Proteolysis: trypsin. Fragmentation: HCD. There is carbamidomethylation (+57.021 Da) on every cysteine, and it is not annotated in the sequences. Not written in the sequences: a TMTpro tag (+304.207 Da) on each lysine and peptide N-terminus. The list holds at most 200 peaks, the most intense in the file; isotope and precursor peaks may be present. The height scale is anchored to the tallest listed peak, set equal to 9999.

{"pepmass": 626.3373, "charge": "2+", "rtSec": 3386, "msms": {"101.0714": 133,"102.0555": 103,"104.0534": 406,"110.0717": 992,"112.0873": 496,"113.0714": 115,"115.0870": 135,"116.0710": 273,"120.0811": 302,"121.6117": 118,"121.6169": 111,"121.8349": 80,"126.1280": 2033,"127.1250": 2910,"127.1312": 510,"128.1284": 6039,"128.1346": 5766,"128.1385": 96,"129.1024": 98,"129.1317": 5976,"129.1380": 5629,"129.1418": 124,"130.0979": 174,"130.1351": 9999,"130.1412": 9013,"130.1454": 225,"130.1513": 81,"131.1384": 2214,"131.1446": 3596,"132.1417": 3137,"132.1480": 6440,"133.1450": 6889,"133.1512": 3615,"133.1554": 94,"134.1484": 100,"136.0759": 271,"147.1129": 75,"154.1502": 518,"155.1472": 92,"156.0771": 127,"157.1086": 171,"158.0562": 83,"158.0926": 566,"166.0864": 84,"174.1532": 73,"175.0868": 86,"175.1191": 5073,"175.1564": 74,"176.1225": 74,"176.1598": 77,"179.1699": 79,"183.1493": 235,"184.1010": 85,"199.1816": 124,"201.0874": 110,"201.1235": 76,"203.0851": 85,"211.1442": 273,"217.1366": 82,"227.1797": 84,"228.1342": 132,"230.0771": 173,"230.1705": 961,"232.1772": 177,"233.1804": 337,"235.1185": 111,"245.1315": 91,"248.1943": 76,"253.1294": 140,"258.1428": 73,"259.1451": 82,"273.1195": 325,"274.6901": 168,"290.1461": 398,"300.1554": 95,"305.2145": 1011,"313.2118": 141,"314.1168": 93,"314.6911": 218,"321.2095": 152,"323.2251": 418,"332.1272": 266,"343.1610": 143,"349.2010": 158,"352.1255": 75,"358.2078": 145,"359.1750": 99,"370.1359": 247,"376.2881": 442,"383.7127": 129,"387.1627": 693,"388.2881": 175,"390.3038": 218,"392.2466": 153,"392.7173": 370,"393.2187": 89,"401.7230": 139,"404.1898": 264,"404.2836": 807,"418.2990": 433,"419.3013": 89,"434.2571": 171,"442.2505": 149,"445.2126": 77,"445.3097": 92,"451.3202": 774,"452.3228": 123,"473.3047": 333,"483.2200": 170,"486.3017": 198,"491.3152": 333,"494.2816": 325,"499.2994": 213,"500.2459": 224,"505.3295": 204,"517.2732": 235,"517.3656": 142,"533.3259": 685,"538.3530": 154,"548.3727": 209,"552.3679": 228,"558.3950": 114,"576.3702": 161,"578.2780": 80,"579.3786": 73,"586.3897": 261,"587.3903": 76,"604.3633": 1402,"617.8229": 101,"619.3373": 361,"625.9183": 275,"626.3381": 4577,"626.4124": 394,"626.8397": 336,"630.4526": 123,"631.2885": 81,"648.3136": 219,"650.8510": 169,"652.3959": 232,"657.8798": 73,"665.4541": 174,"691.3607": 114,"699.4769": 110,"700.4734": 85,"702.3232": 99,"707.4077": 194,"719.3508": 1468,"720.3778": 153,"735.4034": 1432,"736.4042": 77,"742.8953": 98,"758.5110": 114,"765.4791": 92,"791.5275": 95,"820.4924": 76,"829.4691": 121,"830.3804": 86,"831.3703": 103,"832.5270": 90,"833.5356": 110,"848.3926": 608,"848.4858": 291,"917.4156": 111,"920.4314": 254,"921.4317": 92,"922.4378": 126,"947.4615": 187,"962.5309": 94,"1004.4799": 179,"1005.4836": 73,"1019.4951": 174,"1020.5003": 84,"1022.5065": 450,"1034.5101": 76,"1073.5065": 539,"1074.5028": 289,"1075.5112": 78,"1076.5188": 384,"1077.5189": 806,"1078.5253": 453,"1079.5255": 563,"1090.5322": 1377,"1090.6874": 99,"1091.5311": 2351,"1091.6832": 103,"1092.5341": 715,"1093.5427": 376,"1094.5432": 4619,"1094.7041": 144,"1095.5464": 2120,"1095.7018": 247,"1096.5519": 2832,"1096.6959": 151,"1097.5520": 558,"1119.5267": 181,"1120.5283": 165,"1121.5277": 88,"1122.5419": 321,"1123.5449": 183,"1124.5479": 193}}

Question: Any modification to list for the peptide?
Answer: None.

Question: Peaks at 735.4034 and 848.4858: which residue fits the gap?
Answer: Gap of 113.0824 observed, consistent with residue mass 113.0841 for leucine or isoleucine (L/I).

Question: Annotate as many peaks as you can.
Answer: 175.12 y1, 290.15 y2, 404.19 y3, 517.27 y4, 648.31 y5, 719.35 y6, 848.39 y7, 404.28 b1, 533.33 b2, 604.36 b3, 735.40 b4, 848.49 b5, 962.53 b6, 157.11 y1-H2O, 158.09 y1-NH3, 273.12 y2-NH3, 387.16 y3-NH3, 500.25 y4-NH3, 631.29 y5-NH3, 702.32 y6-NH3, 830.38 y7-H2O, 831.37 y7-NH3, 376.29 a1, 505.33 a2, 576.37 a3, 707.41 a4, 820.49 a5, 617.82 precursor-NH3(2+), 626.34 precursor(2+), 314.12 internal-EAM-H2O, 332.13 internal-EAM, 343.16 internal-LND, 359.18 internal-MLN, 445.21 internal-EAML, 102.06 E immonium, 104.05 M immonium, 112.09 R-NH3 immonium, 305.21 whole tag, 126.13 tag reporter, 127.13 tag reporter, 127.13 tag reporter, 128.13 tag reporter, 128.13 tag reporter, 128.14 tag reporter, 129.13 tag reporter, 129.14 tag reporter, 129.14 tag reporter, 130.14 tag reporter, 130.14 tag reporter, 130.15 tag reporter, 131.14 tag reporter, 131.14 tag reporter, 132.14 tag reporter, 132.15 tag reporter, 133.15 tag reporter, 133.15 tag reporter, 133.16 tag reporter, 134.15 tag reporter, 176.12 y1 M+1, 626.84 precursor(2+) M+1, 736.40 b4 M+1

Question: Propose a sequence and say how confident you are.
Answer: VEAMLNDR, very high

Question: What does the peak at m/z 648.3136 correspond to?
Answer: Identity of m/z 648.3136: y5 - the last 5 residues (MLNDR), charge 1+.

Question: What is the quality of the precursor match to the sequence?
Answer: Computed m/z 626.3380, giving -1.0 ppm error.